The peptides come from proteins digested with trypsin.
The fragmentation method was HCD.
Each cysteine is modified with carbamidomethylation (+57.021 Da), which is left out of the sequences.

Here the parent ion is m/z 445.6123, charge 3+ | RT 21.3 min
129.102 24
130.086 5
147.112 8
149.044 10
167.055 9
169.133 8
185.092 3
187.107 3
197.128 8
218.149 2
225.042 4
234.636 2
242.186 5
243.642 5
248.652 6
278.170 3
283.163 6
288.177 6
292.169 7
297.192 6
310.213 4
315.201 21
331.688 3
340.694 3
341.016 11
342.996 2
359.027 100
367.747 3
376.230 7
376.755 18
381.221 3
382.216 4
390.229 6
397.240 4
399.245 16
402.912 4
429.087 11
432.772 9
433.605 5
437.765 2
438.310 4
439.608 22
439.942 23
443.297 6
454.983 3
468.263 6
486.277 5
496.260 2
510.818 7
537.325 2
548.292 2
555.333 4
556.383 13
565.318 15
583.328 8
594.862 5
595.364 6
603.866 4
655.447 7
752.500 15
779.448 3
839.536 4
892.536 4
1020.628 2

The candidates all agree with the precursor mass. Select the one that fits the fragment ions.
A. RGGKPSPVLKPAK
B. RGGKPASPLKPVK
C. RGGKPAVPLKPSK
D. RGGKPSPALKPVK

A, which is RGGKPSPVLKPAK. The b and y ions that match come to 20 for A, 5 for B, 5 for C and 11 for D.

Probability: 99%
Peak labels: 147.112: y1 +K, 218.149: y2 +A, 315.201: y3 +P, 443.297: y4 +K, 556.383: y5 +L, 655.447: y6 +V, 752.500: y7 +P, 376.755: y7^2+, 839.536: y8 +S, 399.245: b4, 248.652: b5^2+ +P, 583.328: b6 +S, 292.169: b6^2+, 340.694: b7^2+ +P, 779.448: b8 +V, 390.229: b8^2+, 892.536: b9 +L, 1020.628: b10 +K, 510.818: b10^2+, 594.862: b12^2+ +PA, 129.102: y1-18, 130.086: y1-17, 297.192: y3-18, 382.216: b4-17, 565.318: b6-18, 283.163: b6-18^2+, 331.688: b7-18^2+, 381.221: b8-18^2+, 437.765: b9-18^2+, 555.333: a6, 439.608: precursor-18^3+, 439.942: precursor-17^3+, 169.133: internal PV-28, 185.092: internal PS, 197.128: internal PV, 242.186: internal LK, 310.213: internal PVL, 397.240: internal SPVL, 595.364: b12^2+ 13C